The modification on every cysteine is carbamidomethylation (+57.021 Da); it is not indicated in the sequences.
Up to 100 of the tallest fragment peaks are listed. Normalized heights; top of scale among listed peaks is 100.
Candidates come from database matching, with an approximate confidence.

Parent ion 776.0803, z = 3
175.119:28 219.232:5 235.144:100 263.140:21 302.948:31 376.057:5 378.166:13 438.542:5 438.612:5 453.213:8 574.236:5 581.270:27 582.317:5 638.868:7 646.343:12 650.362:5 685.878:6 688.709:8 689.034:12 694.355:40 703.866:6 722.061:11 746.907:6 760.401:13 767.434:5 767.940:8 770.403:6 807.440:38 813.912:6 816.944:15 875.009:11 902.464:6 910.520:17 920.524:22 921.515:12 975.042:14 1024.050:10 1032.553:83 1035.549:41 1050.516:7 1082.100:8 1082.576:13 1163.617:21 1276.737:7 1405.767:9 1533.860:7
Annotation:
mz,ion
175.119,y1 +R
453.213,y3 +YD
581.270,y4 +Q
694.355,y5 +I
807.440,y6 +L
920.524,y7 +I
1035.549,y8 +D
582.317,y9(2+) +K
1276.737,y10 +I
638.868,y10(2+)
1405.767,y11 +E
1533.860,y12 +K
767.434,y12(2+)
875.009,y14(2+) +SK
910.520,y15(2+) +A
975.042,y16(2+) +E
650.362,y16(3+)
1032.553,y17(2+) +D
688.709,y17(3+)
1082.100,y18(2+) +V
263.140,b2 +YV
378.166,b3 +D
1050.516,b9
1163.617,b10 +I
646.343,b11(2+) +K
703.866,b12(2+) +D
760.401,b13(2+) +I
816.944,b14(2+) +L
1024.050,y17-17(2+)
235.144,a2
770.403,parent-17(3+)
767.940,y12(2+) iso1
Leading candidate: YVDEASKKEIKDILIQYDR
Chance of being right: 99%
Alternative assignments: none close
PTMs: none; Protein match: Small ribosomal subunit protein uS9 (RPS16, P62249); Taxon: Homo sapiens; Neutral mass: 2325.219 Da

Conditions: Sample organism: Homo sapiens. Sample conditions: strain: HEK293; material: cells; extract: FLAG immunoprecipitation. Protease: trypsin. Acquisition details: instrument Q Exactive HF, fragmentation HCD.